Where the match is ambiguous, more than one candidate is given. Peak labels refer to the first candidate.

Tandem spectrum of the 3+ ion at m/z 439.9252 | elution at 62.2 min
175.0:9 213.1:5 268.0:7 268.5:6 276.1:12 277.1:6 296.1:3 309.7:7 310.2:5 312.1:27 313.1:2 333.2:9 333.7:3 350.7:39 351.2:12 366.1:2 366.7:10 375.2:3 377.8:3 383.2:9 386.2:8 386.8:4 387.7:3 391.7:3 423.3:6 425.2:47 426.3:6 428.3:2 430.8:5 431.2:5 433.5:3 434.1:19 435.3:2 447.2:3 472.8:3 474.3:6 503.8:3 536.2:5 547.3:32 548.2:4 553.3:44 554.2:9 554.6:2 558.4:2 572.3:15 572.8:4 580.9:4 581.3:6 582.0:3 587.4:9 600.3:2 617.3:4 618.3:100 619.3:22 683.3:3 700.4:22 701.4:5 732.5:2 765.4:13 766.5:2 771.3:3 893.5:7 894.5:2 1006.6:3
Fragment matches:
| m/z | ion |
|---|---|
| 175.0 | y1 +R |
| 312.1 | y2 +H |
| 425.2 | y3 +I |
| 213.1 | y3 2+ |
| 553.3 | y4 +Q |
| 700.4 | y5 +F |
| 350.7 | y5 2+ |
| 771.3 | y6 +A |
| 386.2 | y6 2+ |
| 547.3 | b2 +[TMTpro]-EL |
| 618.3 | b3 +A |
| 765.4 | b4 +F |
| 383.2 | b4 2+ |
| 893.5 | b5 +Q |
| 447.2 | b5 2+ |
| 1006.6 | b6 +I |
| 503.8 | b6 2+ |
| 572.3 | b7 2+ +H |
| 536.2 | y4-NH3 |
| 426.3 | y3 iso1 |
| 548.2 | b2 iso1 |
| 554.2 | y4 iso1 |
| 619.3 | b3 iso1 |
| 701.4 | y5 iso1 |
| 766.5 | b4 iso1 |
| 894.5 | b5 iso1 |
Ranked matches:
1. [TMTpro]-ELAFQIHR (0.99)
Modifications: a TMTpro tag on the N-terminus
Molecular formula: C54[13C]7H97N15[15N]2O15
Calculated monoisotopic mass: 1316.7526 Da
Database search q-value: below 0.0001
Organism: Streptomyces formicae
Precursor neutral mass: 1316.754 Da
Order not shown by the fragments: E1-L2

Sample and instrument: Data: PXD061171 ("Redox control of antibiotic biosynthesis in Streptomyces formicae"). Species sampled: Streptomyces formicae. Proteolytic enzyme: trypsin. Precursors were fragmented using CID; instrument: Orbitrap Eclipse. Fragments were measured at unit resolution, so match them within 0.5 m/z.